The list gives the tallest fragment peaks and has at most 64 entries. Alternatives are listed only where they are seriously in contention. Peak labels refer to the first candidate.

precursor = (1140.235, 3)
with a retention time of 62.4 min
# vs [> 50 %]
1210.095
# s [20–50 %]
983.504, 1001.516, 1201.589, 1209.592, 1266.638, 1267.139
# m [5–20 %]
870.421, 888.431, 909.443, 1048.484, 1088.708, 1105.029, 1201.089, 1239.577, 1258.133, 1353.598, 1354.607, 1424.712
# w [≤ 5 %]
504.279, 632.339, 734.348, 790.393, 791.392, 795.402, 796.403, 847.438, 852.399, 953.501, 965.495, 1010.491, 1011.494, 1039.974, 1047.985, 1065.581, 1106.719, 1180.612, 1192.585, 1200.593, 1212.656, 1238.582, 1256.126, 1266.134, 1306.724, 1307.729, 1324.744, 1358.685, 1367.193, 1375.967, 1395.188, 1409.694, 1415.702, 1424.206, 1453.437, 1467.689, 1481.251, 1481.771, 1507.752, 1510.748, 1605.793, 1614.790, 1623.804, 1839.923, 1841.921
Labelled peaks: y4 = 504.28; y5 = 632.34; y14^2 = 790.39; y6 = 795.40; y6 iso1 = 796.40; b9-H2O = 870.42; b9 = 888.43; y7 = 909.44; b10-H2O = 983.50; b10 = 1001.52; y8 = 1010.49; y8 iso1 = 1011.49; y19^2 = 1047.99; y22-H2O^2 = 1200.59; y22-NH3^2 = 1201.09; y22-NH3^2 iso1 = 1201.59; y22^2 = 1209.59; y11 = 1238.58; y11 iso1 = 1239.58; y23^2 = 1266.13; b13-H2O = 1306.72; b13-H2O iso1 = 1307.73; b13 = 1324.74; y12 = 1353.60; y30-H2O^2 = 1614.79; y30^2 = 1623.80; b18 = 1839.92
Putative IDs:
#1 ATDATIDSLLPLLDDGDILIDGGNTNYQDTIR (90%)
Calculated mass: 3417.6787 Da | Share of listed intensity explained: 41% | Bond coverage: 12 of 31 | Protein match: 6-phosphogluconate dehydrogenase, decarboxylating (gnd, Q931R3) | Location: 78-109 | Observed mass: 3417.683 Da

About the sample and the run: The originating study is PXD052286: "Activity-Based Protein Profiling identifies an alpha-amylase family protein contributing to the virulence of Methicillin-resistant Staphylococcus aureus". In terms of species, the sample is from Staphylococcus aureus. Live cells labelled with biotinylated probes (2 µM) or DMSO, lysed in RIPA, streptavidin enrichment, on-bead trypsin digestion, C18 cleanup; nanoLC C18 60 min gradient, Orbitrap Exploris 480 DDA Top20; Proteome Discoverer 2.5. Sample conditions: strain: USA300 JE2; material: cells; medium: tryptic soy agar with 100 mM MgCl2; time: 24 h growth; extract: streptavidin enrichment of probe-labelled proteins. Cleavage enzyme: trypsin. Fragmentation = CID.